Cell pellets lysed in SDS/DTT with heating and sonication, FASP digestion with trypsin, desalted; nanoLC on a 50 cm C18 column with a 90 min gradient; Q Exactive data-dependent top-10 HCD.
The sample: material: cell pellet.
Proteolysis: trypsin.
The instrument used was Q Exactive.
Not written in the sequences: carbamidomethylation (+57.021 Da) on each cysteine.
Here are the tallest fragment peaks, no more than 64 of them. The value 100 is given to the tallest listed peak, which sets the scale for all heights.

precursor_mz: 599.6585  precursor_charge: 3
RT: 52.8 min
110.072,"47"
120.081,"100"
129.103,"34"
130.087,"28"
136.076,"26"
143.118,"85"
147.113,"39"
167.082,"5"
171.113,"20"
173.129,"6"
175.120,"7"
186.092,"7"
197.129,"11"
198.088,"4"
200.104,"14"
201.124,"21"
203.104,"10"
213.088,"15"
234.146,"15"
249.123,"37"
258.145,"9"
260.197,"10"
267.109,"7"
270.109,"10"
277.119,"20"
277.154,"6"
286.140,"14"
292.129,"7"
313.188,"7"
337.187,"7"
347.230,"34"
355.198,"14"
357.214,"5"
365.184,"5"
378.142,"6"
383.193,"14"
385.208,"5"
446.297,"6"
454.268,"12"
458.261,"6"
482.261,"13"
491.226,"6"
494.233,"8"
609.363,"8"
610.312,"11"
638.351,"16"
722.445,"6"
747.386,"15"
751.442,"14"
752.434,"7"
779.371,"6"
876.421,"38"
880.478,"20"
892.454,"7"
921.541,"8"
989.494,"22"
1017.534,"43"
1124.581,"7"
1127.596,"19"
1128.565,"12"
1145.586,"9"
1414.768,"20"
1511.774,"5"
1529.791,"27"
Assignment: AVPN[Deamidated]GLVQHELYQSLK (secure, 98%)
Calculated monoisotopic mass: 1795.9468 Da | Explained intensity: 62% | Bonds covered: 11 of 15 | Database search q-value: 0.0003 | Precursor neutral mass: 1795.954 Da
Fragment assignments:
110.072,"47" = imm(H)
120.081,"100" = ?
129.103,"34" = y1-H2O
130.087,"28" = y1-NH3
136.076,"26" = imm(Y)
143.118,"85" = a2
147.113,"39" = y1
167.082,"5" = ?
171.113,"20" = b2
173.129,"6" = int(SL-CO)
175.120,"7" = ?
186.092,"7" = ?
197.129,"11" = int(VP)
198.088,"4" = ?
200.104,"14" = ?
201.124,"21" = int(SL)
203.104,"10" = ?
213.088,"15" = int(PN[Deamidated])
234.146,"15" = ?
249.123,"37" = ?
258.145,"9" = ?
260.197,"10" = y2
267.109,"7" = int(HE)
270.109,"10" = int(PN[Deamidated]G)
277.119,"20" = ?
277.154,"6" = int(LY)
286.140,"14" = int(N[Deamidated]GL)
292.129,"7" = int(YQ)
313.188,"7" = ?
337.187,"7" = ?
347.230,"34" = y3
355.198,"14" = a4
357.214,"5" = ?
365.184,"5" = b4-H2O
378.142,"6" = ?
383.193,"14" = b4
385.208,"5" = int(N[Deamidated]GLV)
446.297,"6" = ?
454.268,"12" = ?
458.261,"6" = y4-NH3
482.261,"13" = int(PN[Deamidated]GLV)
491.226,"6" = ?
494.233,"8" = int(VQHE)
609.363,"8" = ?
610.312,"11" = ?
638.351,"16" = y5
722.445,"6" = ?
747.386,"15" = ?
751.442,"14" = y6
752.434,"7" = ?
779.371,"6" = ?
876.421,"38" = ?
880.478,"20" = y7
892.454,"7" = ?
921.541,"8" = ?
989.494,"22" = ?
1017.534,"43" = y8
1124.581,"7" = ?
1127.596,"19" = y9-H2O
1128.565,"12" = y9-NH3
1145.586,"9" = y9
1414.768,"20" = y12
1511.774,"5" = y13-H2O
1529.791,"27" = y13